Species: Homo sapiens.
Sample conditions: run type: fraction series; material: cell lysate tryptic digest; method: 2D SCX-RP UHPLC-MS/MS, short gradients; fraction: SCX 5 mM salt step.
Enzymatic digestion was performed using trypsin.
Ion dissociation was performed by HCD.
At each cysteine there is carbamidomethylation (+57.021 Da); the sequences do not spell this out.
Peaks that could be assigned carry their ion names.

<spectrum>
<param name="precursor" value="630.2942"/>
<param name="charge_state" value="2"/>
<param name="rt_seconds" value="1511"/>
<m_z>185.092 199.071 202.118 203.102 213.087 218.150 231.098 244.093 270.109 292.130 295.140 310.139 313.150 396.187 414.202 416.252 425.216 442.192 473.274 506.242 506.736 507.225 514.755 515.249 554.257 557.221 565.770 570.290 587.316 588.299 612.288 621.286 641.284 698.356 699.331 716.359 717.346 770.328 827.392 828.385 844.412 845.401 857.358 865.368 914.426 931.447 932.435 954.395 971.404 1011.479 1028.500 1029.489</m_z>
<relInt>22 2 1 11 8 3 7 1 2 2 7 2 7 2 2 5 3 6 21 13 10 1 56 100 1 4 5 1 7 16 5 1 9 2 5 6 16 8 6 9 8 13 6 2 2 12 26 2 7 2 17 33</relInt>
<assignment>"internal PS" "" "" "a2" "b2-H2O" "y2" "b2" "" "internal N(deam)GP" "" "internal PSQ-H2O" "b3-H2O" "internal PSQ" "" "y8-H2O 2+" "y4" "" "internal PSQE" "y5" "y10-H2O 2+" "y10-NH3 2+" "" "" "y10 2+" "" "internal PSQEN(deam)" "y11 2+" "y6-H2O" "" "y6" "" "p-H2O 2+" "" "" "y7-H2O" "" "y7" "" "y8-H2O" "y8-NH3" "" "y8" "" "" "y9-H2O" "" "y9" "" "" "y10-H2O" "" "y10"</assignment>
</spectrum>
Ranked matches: {"ETPSQEN(deam)GPTAK": "very likely", "ETPSQ(deam)ENGPTAK": "long shot"}
Same sequence; the site is what is uncertain.
Mods: deamidation on N7; Elemental formula: C51H82N14O23; Share of listed intensity explained: 70%; Bonds covered: 9 of 11; Protein match: Protein phosphatase 1G (PPM1G, O15355); Position in protein: 198-209; Order not fixed by the main ion series: P9-T10, A11-K12